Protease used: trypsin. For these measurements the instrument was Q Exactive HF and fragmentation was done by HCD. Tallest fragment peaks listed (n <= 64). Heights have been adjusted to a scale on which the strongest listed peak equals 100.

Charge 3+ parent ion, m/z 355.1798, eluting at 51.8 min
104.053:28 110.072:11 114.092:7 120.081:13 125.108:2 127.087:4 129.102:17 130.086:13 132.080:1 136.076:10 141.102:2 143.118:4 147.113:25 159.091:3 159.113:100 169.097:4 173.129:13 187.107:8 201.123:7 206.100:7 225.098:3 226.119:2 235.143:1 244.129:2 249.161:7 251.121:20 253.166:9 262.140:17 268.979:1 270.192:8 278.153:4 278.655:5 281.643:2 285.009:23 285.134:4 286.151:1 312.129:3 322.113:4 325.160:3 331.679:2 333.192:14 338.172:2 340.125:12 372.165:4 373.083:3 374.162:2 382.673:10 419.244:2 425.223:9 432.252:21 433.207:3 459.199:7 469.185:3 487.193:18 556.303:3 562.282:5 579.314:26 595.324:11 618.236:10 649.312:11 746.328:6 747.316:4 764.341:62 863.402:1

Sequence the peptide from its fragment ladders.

The neutral mass is 1062.518 Da for the 3+ precursor at m/z 355.1798.

From a start of water plus a proton (19.018), the y ions read from the C-terminal end:
y1 147.113: +128.095 = K
y2 278.153: +131.040 = M
y3 425.223: +147.070 = F
y4 562.282: +137.059 = H
y5 649.312: +87.030 = S
y6 764.341: +115.029 = a gap consistent with D
y7 863.402: +99.061 = V
Delta mass, final y ion to intact peptide (MH+): 200.12 = possibly L/I + S, or T + V (order not shown)

These steps get as far as {200.12}V{115.029}SHFMK, leaving the gaps open.

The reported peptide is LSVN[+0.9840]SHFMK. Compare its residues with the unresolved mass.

LS weighs 200.116, for the gap of 200.12.
N[+0.9840] weighs 115.027, for the gap of 115.029.
Peptide mass: 1062.517 Da (calculated).

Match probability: 99%
Peak identities:
104.053 imm(M)
110.072 imm(H)
120.081 imm(F)
129.102 y1-H2O
130.086 y1-NH3
147.113 y1
173.129 a2
201.123 b2
278.153 y2
281.643 y4^2
322.113 internal-N[+0.9840]SH-H2O
325.160 y5^2
340.125 internal-N[+0.9840]SH
372.165 internal-SHF
374.162 y6-NH3^2
382.673 y6^2
425.223 y3
487.193 internal-N[+0.9840]SHF
562.282 y4
649.312 y5
746.328 y6-H2O
747.316 y6-NH3
764.341 y6
863.402 y7